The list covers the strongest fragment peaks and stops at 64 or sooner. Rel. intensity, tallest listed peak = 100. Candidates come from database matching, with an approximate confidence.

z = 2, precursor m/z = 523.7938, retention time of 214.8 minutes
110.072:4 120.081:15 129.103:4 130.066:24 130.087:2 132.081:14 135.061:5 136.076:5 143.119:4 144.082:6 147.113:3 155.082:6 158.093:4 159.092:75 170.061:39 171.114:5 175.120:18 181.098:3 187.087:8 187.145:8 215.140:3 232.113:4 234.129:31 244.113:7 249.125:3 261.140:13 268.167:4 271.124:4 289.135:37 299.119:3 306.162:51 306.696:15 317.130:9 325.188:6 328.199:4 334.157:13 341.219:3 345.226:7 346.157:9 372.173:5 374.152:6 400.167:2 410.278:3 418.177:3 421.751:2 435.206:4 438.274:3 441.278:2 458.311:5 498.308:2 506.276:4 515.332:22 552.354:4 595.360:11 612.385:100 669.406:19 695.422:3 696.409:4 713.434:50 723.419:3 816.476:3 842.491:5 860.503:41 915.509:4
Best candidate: WFTPGIGLR
Match probability: 99%
Modifications: none | Elemental formula: C51H75N13O11 | Error: +2.0 ppm | Bond coverage: 7 of 8 | Neutral mass: 1045.573 Da
Matched peaks:
| m/z | ion |
|---|---|
| 120.081 | imm(F) |
| 143.119 | internal GI-CO |
| 155.082 | internal PG |
| 158.093 | y1-NH3 |
| 159.092 | imm(W) |
| 171.114 | internal GI |
| 175.120 | y1 |
| 249.125 | internal FT |
| 268.167 | internal PGI |
| 306.162 | a2 |
| 306.696 | y6^2 |
| 325.188 | internal PGIG |
| 328.199 | y3-NH3 |
| 334.157 | b2 |
| 341.219 | internal GIGL |
| 345.226 | y3 |
| 421.751 | y8-H2O^2 |
| 435.206 | b3 |
| 438.274 | internal PGIGL |
| 458.311 | y4 |
| 498.308 | y5-NH3 |
| 515.332 | y5 |
| 595.360 | y6-NH3 |
| 612.385 | y6 |
| 695.422 | y7-H2O |
| 696.409 | y7-NH3 |
| 713.434 | y7 |
| 842.491 | y8-H2O |
| 860.503 | y8 |

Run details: Fecal samples from existing datasets; LC-MS/MS data-dependent label-free acquisition on Orbitrap instruments, no subcellular or offline peptide fractionation; preparation per original studies. Experimental condition: organism: human gut metagenome; material: feces; clinical group: healthy. Protease: trypsin. Spectra were recorded on orbitrap using HCD fragmentation.